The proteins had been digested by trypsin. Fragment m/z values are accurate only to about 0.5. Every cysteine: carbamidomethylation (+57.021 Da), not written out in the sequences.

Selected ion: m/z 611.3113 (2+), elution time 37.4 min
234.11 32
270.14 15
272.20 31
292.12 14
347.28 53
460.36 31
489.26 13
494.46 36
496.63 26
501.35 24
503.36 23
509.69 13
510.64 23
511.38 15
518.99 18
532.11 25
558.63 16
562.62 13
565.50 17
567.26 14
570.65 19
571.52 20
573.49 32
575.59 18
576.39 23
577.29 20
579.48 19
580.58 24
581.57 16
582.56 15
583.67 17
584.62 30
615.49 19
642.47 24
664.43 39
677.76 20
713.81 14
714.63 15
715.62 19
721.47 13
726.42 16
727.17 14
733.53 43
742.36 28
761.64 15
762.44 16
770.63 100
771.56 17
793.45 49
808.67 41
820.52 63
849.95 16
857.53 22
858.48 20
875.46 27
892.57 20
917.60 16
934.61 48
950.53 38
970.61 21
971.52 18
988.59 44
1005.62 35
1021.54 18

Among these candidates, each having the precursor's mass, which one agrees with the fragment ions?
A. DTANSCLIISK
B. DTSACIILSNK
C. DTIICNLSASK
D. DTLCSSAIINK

A, that is, DTANSCLIISK. Count of matched b and y ions: 13 for A, 3 for B, 6 for C and 6 for D.

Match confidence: secure, 99%
Interpreted peaks: 234.11 -> y2, 347.28 -> y3, 460.36 -> y4, 573.49 -> y5, 733.53 -> y6, 820.52 -> y7, 934.61 -> y8, 1005.62 -> y9, 503.36 -> y9(2+), 489.26 -> b5, 762.44 -> b7, 875.46 -> b8, 988.59 -> b9, 270.14 -> b3-H2O, 857.53 -> b8-H2O, 970.61 -> b9-H2O